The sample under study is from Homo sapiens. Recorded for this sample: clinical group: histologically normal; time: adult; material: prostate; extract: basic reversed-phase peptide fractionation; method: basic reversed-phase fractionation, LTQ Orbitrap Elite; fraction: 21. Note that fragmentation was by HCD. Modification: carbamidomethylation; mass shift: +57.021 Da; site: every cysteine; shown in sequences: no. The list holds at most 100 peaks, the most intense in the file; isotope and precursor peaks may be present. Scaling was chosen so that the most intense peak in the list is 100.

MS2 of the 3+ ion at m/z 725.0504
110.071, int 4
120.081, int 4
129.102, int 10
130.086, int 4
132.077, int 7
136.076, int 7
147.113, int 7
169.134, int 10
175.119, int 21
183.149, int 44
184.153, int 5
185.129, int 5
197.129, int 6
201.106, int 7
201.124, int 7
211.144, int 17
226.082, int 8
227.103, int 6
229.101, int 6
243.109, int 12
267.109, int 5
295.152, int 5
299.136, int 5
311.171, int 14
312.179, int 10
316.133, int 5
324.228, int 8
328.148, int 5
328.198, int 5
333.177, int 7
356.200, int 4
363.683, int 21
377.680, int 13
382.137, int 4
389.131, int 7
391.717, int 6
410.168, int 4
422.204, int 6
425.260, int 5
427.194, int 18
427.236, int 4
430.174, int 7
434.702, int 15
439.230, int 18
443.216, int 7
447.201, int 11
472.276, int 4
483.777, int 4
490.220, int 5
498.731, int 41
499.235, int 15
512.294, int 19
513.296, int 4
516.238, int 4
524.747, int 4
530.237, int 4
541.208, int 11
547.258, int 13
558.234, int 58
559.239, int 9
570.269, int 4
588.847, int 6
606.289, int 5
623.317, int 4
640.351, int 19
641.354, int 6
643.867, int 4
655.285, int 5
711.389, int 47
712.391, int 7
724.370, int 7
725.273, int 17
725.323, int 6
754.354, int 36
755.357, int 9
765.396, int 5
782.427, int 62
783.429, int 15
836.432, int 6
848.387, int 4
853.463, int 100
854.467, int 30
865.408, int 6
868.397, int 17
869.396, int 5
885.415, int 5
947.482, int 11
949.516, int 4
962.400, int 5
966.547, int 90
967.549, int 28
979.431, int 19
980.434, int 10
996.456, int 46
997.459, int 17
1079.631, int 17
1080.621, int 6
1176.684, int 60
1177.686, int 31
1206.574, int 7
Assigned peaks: Imm-H (110.071); internal-PV-CO (169.134); y1 (175.119); internal-PI-CO (183.149); internal-PI-CO isotope (184.153); internal-LA (185.129); internal-PV (197.129); a2 (201.106); internal-SL (201.124); internal-PI (211.144); b2 (229.101); internal-NQ (243.109); y2-NH3 (295.152); internal-PSN (299.136); internal-PVN (311.171); y2 (312.179); b3 (316.133); internal-PIL (324.228); y6(2+) (356.200); y7(2+) (391.717); y3 (425.260); internal-PSNQ (427.194); y8(2+) (427.236); b4 (430.174); internal-NQPV (439.230); y9(2+) (483.777); y4 (512.294); y4 isotope (513.296); a5 (530.237); b5-NH3 (541.208); b5 (558.234); b5 isotope (559.239); y11(2+) (588.847); internal-PSNQPV (623.317); y5 (640.351); y5 isotope (641.354); y12-H2O(2+) (643.867); b6 (655.285); y6 (711.389); y6 isotope (712.391); b7 (754.354); b7 isotope (755.357); y7-NH3 (765.396); y7 (782.427); y7 isotope (783.429); y8-NH3 (836.432); y8 (853.463); y8 isotope (854.467); b8 (868.397); b8 isotope (869.396); y9-NH3 (949.516); y9 (966.547); y9 isotope (967.549); b9-NH3 (979.431); b9-NH3 isotope (980.434); b9 (996.456); b9 isotope (997.459); y10 (1079.631); y11 (1176.684); y11 isotope (1177.686)
Plausible peptides:
- MPSNQPVNQPILAAAQSLHR as its M+1 isotope, 90%
Modifications: none
Theoretical neutral mass: 2171.1270 Da
Protein match: Vinculin (VCL, P18206)
Residues: 956-975
Order not shown by the fragments: M1-P2